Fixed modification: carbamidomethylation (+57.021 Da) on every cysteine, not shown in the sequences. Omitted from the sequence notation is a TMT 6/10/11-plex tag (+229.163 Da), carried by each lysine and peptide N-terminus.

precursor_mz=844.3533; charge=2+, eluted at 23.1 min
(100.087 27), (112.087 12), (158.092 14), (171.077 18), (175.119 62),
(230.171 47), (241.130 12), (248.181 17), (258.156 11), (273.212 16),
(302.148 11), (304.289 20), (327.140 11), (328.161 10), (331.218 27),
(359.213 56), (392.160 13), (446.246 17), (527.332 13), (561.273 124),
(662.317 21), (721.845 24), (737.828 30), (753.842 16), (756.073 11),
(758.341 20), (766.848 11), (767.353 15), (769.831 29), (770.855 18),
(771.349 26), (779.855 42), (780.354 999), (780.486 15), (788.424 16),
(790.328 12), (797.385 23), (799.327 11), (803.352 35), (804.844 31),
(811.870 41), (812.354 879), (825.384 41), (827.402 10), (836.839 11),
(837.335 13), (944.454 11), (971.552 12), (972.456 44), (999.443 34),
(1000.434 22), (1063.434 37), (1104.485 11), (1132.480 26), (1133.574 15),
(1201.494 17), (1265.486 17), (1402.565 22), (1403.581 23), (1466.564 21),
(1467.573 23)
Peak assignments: y_1 +R = 175.119, b_1 +E = 359.213, b_2 +S = 446.246, b_3 +D = 561.273, b_4 +T = 662.317, b_5 +Y = 825.384, b_6 +F = 972.456, b_7 +C = 1132.480, y_1-NH3 = 158.092, y_2-CH4SO = 258.156, y_3-NH3 = 392.160, y_6-CH4SO = 799.327, y_8-CH4SO = 1063.434, y_10-CH4SO = 1265.486, a_1 = 331.218, a_5 = 797.385, a_6 = 944.454, a_7 = 1104.485, precursor-CH4SO 2+ = 812.354, immonium R-NH3 = 112.087, tag ion = 230.171
Ranking:
1. ESDTYFCM(ox)SM(ox)R (good)
Modified residues: oxidation on M8 and oxidation on M10; Theoretical neutral mass: 1686.6891 Da; Share of listed intensity explained: 46%; Source protein: Peptidylglycine alpha-amidating monooxygenase (Pam, P14925); Protein positions: 75-85; Taxon: Rattus norvegicus; Residues the ladder does not order: M8-M10

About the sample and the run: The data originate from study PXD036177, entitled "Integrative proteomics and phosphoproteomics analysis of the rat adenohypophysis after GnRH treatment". The biological source of the sample is Rattus norvegicus. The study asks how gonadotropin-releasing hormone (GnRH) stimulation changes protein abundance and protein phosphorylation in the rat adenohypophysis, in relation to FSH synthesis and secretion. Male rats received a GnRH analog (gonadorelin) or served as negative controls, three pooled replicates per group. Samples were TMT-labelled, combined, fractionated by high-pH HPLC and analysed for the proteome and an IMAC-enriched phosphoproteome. Sample conditions: material: adenohypophysis; multiplexed conditions: negative control and GnRH (gonadorelin) treated. The proteins underwent trypsin digestion. Tandem mass spectra were obtained on Q Exactive HF by means of HCD fragmentation.